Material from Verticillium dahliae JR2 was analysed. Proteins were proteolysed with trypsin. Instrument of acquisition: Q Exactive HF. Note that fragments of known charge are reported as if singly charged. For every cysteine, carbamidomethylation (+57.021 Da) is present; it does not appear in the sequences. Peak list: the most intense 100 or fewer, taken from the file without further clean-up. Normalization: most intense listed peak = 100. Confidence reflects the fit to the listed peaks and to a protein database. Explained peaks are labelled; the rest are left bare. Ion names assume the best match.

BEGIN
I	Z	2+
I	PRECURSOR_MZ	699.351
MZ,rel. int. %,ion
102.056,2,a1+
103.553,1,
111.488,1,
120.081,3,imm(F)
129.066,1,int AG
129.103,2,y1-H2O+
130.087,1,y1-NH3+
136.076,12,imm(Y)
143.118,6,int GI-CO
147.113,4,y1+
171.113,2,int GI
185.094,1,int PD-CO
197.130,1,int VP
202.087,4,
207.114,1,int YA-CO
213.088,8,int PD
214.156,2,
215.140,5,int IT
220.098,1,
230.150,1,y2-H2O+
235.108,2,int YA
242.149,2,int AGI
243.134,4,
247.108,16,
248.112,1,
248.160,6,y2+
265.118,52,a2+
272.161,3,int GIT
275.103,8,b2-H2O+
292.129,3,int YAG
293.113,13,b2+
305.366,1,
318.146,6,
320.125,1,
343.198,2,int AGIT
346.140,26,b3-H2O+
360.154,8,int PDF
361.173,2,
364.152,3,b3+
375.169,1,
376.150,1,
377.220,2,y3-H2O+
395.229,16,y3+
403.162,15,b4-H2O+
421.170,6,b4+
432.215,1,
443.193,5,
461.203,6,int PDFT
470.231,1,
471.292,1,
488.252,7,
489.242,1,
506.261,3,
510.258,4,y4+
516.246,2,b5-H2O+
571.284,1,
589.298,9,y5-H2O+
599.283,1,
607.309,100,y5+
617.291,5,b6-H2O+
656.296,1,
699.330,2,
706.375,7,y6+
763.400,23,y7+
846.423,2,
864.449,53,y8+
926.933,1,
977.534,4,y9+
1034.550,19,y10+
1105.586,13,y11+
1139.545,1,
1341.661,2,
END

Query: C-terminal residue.
K, lysine.

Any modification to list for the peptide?
None to report.

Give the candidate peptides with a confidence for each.
EYAGITGVPDFTK - confident

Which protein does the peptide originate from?
Aspartate aminotransferase (BJF96_g1275, A0AA45APW3), residues 100 to 112; it is shared, with other genes numbering 1.

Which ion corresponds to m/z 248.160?
The signal at m/z 248.160 is annotated y2+: the last 2 residues (TK), charge 1+.